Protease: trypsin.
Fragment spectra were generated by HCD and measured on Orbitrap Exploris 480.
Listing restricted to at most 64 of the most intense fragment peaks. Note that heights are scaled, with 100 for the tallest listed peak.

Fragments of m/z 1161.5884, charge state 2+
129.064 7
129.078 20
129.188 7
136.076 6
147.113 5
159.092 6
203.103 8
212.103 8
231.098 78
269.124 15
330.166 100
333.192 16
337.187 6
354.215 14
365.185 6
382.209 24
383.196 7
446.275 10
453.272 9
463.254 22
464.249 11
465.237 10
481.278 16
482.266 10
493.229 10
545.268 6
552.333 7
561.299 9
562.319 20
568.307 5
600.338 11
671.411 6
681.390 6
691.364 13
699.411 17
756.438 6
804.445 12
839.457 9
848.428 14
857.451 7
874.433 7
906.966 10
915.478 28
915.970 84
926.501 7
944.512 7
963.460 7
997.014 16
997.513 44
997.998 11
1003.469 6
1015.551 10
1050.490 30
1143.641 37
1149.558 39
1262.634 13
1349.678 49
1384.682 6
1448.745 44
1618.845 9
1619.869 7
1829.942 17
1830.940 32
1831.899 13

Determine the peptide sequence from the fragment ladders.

The uncharged mass of the precursor at m/z 1161.5884 (2+) is 2321.162 Da.

In the y series, reading runs from the C-terminus and begins at water plus a proton (19.018):
y1 147.113: +128.095 = K
y2 333.192: +186.079 = W
y3 446.275: +113.083 = L/I
y4 561.299: +115.024 = D
y6 848.428: +287.129 = a gap that could be M + R, or T + W
y7 963.460: +115.032 = D
y8 1050.490: +87.030 = S
y9 1149.558: +99.068 = V
y10 1262.634: +113.076 = L/I
y11 1349.678: +87.044 = S
y12 1448.745: +99.067 = V
y14 1618.845: +170.100 = a gap that could be A + V, or G + L/I
y16 1829.942: +211.097 = a gap that could be N + P
What is left from the last y ion to MH+: 492.23 = a gap that this step does not resolve

In the b series, reading runs from the N-terminus and begins at a proton (1.007):
b2 231.098: +230.091 = a gap that could be E + T, or M + V
b3 330.166: +99.068 = V
b4 493.229: +163.063 = Y
b? 874.433: +381.204 = a gap that this step does not resolve

Partial sequence: [230.091]VY[211.097][170.100]VSLVSD[287.129]DLWK. Any L could be I.

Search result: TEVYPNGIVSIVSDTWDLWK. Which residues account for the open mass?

230.091 Da is TE, whose residues add up to 230.090.
211.097 Da is PN, whose residues add up to 211.096.
170.100 Da is GI, whose residues add up to 170.106.
287.129 Da is TW, whose residues add up to 287.127.
Peptide mass: 2321.158 Da (calculated).

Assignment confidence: very strong, 99%
What each peak is:
147.113,y1
333.192,y2
446.275,y3
561.299,y4
848.428,y6
963.460,y7
1050.490,y8
1149.558,y9
1262.634,y10
1349.678,y11
1448.745,y12
1618.845,y14
1829.942,y16
915.478,y16²⁺
997.014,y17²⁺
231.098,b2
330.166,b3
493.229,b4
874.433,b8
906.966,y16-NH3²⁺
203.103,a2
465.237,a4
212.103,PN internal
269.124,PNG internal
382.209,PNGI internal
481.278,PNGIV internal
568.307,PNGIVS internal
136.076,imm(Y)
159.092,imm(W)
1830.940,y16 M+1